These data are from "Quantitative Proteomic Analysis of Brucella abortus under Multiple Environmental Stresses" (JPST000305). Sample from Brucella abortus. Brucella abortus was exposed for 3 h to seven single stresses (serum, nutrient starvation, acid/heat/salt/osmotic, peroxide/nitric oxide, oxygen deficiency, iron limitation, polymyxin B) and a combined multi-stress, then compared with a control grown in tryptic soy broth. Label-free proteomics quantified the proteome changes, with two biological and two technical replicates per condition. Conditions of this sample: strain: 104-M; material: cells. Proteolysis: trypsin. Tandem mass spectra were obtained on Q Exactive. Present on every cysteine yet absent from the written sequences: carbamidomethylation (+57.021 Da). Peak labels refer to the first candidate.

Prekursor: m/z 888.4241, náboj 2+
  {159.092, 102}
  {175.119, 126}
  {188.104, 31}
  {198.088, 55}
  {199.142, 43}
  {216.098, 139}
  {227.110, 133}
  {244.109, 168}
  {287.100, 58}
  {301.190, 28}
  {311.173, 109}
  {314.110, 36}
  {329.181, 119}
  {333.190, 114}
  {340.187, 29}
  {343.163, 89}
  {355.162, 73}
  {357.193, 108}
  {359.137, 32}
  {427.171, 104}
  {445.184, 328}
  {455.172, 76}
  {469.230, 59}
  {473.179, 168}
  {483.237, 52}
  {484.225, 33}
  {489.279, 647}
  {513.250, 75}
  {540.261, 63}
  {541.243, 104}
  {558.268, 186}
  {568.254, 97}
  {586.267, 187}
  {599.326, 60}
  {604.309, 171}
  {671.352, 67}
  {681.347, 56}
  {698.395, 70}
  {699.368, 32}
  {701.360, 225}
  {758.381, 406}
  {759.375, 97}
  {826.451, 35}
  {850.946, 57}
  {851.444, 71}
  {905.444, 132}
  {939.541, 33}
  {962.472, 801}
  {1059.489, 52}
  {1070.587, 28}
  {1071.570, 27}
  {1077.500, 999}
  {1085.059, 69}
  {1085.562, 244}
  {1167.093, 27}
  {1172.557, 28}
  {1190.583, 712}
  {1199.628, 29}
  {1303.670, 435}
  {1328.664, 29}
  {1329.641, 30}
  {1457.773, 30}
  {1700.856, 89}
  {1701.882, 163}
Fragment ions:
175.119 → y1 +R
333.190 → y3 +SA
489.279 → y5 +GV
604.309 → y6 +N[+0.9840]
701.360 → y7 +P
758.381 → y8 +G
905.444 → y9 +F
962.472 → y10 +G
1077.500 → y11 +D
1190.583 → y12 +I
1303.670 → y13 +L
287.100 → b4
473.179 → b5 +W
586.267 → b6 +L
1059.489 → y11-H2O
455.172 → b5-H2O
568.254 → b6-H2O
445.184 → a5
558.268 → a6
244.109 → internal GW
357.193 → internal GWL
359.137 → internal DGW
159.092 → W immonium
Suggested sequence: GGDGWLIDGFGPN[+0.9840]GVSAR - almost certain, 99%
Intensity explained: 70%
Backbone bonds with an ion: 12 of 17
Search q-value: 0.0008
Organism: Brucella abortus
Measured neutral mass: 1774.834 Da
Order taken from the database: G1-G4, G14-V15, S16-A17